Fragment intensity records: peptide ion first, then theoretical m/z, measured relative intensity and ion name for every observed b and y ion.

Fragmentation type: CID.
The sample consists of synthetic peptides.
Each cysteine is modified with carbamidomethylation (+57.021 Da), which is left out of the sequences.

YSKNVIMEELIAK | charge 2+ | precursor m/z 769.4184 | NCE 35
218.150	1	y2
331.234	5	y3
379.198	7	b3
444.318	8	y4
483.242	1	b8 2+
493.241	14	b4
523.302	1	y9 2+
547.763	4	b9 2+
573.361	12	y5
592.309	27	b5
604.305	3	b10 2+
644.371	64	y11 2+
660.847	3	b11 2+
687.887	21	y12 2+
696.366	4	b12 2+
702.403	17	y6
705.393	27	b6
833.444	52	y7
836.433	9	b7
946.528	100	y8
965.476	7	b8
1045.596	37	y9
1094.519	8	b9
1159.639	67	y10
1207.603	8	b10
1287.734	3	y11
1320.687	14	b11
1374.766	1	y12
1391.724	8	b12

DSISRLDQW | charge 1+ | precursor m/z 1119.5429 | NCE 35
559.283	6	b5
672.367	30	b6
787.394	91	b7
804.400	2	y6
915.453	11	b8
917.484	3	y7
1004.516	100	y8

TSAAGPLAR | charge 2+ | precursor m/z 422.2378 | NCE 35
175.119	10	y1
189.087	31	b2
228.650	1	y4 2+
246.156	3	y2
257.161	2	y5 2+
260.124	21	b3
328.198	20	y7 2+
331.161	44	b4
359.240	1	y3
371.714	6	y8 2+
388.183	17	b5
456.293	38	y4
513.314	100	y5
584.352	56	y6
655.389	84	y7
669.357	5	b8
742.421	2	y8

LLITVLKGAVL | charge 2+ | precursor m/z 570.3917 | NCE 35
227.175	30	b2
231.170	18	y2
340.259	13	b3
359.229	10	y4
391.281	1	b7 2+
441.307	15	b4
455.310	20	b9 2+
457.308	22	y9 2+
487.324	37	y5
504.844	100	b10 2+
513.850	8	y10 2+
540.376	55	b5
600.408	96	y6
653.460	30	b6
699.476	27	y7
781.555	24	b7
800.524	69	y8
838.576	2	b8
909.613	73	b9
913.608	62	y9
1008.682	79	b10
1026.692	2	y10

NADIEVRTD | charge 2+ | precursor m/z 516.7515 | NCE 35
186.087	34	b2
235.092	15	y2
301.114	32	b3
366.698	2	y6 2+
391.194	41	y3
399.709	5	b7 2+
414.198	43	b4
424.211	3	y7 2+
450.233	18	b8 2+
459.730	7	y8 2+
490.262	44	y4
543.241	20	b5
619.305	100	y5
642.309	23	b6
732.389	57	y6
798.410	31	b7
847.416	91	y7
899.458	2	b8
918.453	2	y8

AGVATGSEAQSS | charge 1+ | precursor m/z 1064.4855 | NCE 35
392.178	3	y4
457.241	2	b6
521.220	2	y5
608.252	4	y6
665.274	11	y7
673.315	20	b8
744.352	33	b9
766.321	38	y8
837.358	47	y9
872.411	100	b10
936.427	3	y10
959.443	92	b11
993.448	4	y11